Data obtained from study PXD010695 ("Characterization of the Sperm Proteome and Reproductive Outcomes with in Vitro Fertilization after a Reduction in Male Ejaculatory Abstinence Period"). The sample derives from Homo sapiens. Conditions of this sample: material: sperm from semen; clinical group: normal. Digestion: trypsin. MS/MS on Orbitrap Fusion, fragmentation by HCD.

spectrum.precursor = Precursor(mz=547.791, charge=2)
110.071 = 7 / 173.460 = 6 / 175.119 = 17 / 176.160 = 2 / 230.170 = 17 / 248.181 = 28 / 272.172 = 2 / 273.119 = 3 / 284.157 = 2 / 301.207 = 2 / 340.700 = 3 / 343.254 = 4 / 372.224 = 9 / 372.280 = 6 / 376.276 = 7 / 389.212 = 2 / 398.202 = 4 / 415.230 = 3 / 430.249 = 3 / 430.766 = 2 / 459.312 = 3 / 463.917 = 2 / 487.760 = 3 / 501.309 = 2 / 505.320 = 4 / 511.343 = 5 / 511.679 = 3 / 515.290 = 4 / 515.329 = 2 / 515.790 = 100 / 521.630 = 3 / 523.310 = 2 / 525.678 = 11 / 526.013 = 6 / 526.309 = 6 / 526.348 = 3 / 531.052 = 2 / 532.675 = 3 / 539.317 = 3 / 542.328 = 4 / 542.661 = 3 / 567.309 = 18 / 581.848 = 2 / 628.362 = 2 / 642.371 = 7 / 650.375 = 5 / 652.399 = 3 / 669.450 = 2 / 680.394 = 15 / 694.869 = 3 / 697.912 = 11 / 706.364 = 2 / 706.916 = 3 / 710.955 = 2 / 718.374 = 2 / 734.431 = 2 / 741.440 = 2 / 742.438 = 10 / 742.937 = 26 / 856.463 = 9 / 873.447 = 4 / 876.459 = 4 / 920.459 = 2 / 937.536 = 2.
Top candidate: [TMT6plex]-M[Oxidation]ISEVDR (90%)
Modified residues: a TMT 6/10/11-plex tag on the N-terminus and oxidation on M1 | Bond coverage: 3 of 6 | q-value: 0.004
Labelled peaks: 175.119 y1; 230.170 whole tag; 273.119 y2-NH3; 389.212 y3; 515.790 parent-CH4SO^2; 642.371 b4-CH4SO; 706.364 b4; 718.374 y6; 856.463 b6-CH4SO; 920.459 b6